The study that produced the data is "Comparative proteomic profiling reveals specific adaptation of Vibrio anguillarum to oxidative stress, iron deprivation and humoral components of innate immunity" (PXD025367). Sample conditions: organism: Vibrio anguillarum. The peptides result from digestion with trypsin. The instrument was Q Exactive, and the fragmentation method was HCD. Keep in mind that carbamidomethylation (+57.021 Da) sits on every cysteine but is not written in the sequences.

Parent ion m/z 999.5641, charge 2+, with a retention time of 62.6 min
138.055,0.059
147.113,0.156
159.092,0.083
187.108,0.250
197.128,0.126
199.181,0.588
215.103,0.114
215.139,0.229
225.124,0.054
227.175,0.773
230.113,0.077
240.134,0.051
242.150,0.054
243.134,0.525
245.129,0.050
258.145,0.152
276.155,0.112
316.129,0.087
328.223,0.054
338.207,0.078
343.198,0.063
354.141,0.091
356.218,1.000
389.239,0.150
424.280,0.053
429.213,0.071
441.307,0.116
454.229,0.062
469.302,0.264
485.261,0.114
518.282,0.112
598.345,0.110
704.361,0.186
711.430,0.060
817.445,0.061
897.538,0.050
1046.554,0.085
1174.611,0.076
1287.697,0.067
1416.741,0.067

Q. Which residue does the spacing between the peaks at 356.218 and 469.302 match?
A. The spacing of 113.084 matches leucine or isoleucine (L/I), whose residue mass is 113.084.

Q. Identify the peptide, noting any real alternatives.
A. ILEIIELQTQIWELEK
Posterior probability: 99%

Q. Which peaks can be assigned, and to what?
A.
356.218: b3
227.175: b2
199.181: a2
243.134: internal-LE
469.302: b4
215.139: internal-LE-CO
704.361: y5
147.113: y1
258.145: y2-H2O
389.239: y3
441.307: a4
485.261: internal-EIIE
276.155: y2
518.282: y4
316.129: internal-WE
1046.554: y8
159.092: immonium W
338.207: b3-H2O
230.113: internal-QT
1174.611: y9
429.213: internal-IWE
1416.741: y11
1287.697: y10
343.198: internal-LQT
817.445: y6
711.430: b6
328.223: a3
225.124: internal-LE-H2O
242.150: internal-LQ

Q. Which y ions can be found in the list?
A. y1, y2, y3, y4, y5, y6, y8, y9, y10 and y11.

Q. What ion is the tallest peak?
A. For m/z 356.218, the assignment is b3: the first 3 residues (ILE), charge 1+.

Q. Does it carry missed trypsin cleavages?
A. None present.

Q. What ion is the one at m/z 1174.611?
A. The signal at m/z 1174.611 is annotated y9: the last 9 residues (QTQIWELEK), charge 1+.